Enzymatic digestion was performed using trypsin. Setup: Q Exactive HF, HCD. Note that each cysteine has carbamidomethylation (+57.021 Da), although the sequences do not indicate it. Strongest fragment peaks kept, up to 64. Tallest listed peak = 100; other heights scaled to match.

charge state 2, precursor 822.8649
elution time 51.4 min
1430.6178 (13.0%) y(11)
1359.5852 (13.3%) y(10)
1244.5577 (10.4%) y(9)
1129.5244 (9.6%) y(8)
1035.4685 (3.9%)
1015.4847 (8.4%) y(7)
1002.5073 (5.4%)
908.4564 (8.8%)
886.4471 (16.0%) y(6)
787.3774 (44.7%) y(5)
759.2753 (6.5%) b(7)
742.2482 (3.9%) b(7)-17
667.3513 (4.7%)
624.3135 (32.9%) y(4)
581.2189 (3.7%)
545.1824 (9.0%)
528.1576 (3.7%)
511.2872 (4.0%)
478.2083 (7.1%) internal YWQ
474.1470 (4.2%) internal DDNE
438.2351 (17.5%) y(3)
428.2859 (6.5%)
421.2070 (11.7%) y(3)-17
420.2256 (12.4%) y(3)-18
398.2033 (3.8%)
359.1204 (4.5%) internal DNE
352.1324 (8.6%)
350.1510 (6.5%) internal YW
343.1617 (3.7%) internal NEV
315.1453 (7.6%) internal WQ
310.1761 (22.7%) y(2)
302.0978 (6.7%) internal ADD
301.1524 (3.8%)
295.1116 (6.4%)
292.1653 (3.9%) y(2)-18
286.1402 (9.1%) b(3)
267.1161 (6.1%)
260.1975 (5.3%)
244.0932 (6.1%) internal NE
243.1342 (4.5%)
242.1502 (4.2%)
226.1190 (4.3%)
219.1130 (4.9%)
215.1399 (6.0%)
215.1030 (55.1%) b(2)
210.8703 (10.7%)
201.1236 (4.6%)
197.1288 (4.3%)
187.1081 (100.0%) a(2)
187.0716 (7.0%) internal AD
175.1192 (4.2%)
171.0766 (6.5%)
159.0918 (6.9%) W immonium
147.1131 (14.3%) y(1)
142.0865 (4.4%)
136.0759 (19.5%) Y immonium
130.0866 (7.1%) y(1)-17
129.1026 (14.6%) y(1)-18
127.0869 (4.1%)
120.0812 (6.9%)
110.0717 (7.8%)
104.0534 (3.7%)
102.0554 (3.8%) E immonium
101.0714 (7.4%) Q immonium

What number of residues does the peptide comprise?
13 residues.

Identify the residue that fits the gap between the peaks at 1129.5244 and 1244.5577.
The gap comes to 115.0333. The residue that fits is aspartate (D), residue mass 115.0269.

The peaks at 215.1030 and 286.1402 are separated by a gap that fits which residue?
With a residue mass of 71.0371, alanine (A) matches the gap of 71.0372.

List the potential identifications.
DVADDNEVYWQYK (0.99)

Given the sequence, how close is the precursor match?
Expected m/z 822.8625; deviation +3.0 ppm.

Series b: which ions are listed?
b2, b3 and b7.